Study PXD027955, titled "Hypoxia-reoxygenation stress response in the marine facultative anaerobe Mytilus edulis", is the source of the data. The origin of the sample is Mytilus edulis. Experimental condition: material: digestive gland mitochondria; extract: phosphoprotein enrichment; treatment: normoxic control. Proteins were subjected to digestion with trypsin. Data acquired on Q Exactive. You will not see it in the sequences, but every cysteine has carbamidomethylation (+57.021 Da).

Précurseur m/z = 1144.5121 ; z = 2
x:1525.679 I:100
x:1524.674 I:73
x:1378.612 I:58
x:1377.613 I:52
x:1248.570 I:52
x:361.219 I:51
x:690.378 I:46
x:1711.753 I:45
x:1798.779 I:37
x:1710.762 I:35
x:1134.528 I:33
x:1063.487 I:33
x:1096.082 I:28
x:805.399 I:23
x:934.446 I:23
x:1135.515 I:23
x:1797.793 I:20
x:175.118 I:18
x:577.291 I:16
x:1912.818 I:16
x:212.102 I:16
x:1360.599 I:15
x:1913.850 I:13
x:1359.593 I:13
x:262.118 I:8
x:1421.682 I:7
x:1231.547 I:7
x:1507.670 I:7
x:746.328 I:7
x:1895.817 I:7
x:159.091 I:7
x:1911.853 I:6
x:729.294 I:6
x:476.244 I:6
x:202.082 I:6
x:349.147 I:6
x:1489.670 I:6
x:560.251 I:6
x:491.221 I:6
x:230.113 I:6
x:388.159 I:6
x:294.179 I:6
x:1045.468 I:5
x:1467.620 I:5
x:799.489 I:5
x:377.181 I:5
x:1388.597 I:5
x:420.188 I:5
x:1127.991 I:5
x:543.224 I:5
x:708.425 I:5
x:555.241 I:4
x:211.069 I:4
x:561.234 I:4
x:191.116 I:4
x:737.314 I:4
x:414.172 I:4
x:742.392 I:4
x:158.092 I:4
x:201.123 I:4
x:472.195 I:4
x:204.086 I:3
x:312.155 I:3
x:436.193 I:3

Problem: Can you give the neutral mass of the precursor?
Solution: First m/z − 1.00728, then × 2: 2287.010 Da.

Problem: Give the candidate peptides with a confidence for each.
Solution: ASAFNSWFENAEEDLTDSVR 0.99

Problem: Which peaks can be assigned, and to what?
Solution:
- y1-NH3, 158.092
- immonium W, 159.091
- y1, 175.118
- NS internal, 202.082
- b3-H2O, 212.102
- b3, 230.113
- FN internal, 262.118
- FNS internal, 349.147
- y3, 361.219
- b4, 377.181
- NSW internal, 388.159
- SAFN internal, 420.188
- y4, 476.244
- b5, 491.221
- b6-H2O, 560.251
- b6-NH3, 561.234
- y5, 577.291
- y6, 690.378
- b7-H2O, 746.328
- y7, 805.399
- y8, 934.446
- y9-H2O, 1045.468
- y9, 1063.487
- y10, 1134.528
- parent-H2O^2, 1135.515
- y11-NH3, 1231.547
- y11, 1248.570
- y12-H2O, 1359.593
- y12-NH3, 1360.599
- y12, 1377.613
- y12+i, 1378.612
- y13-NH3, 1507.670
- y13, 1524.674
- y13+i, 1525.679
- y14, 1710.762
- y14+i, 1711.753
- y15, 1797.793
- y16, 1911.853

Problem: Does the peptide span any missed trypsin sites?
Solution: Missed cleavages: none.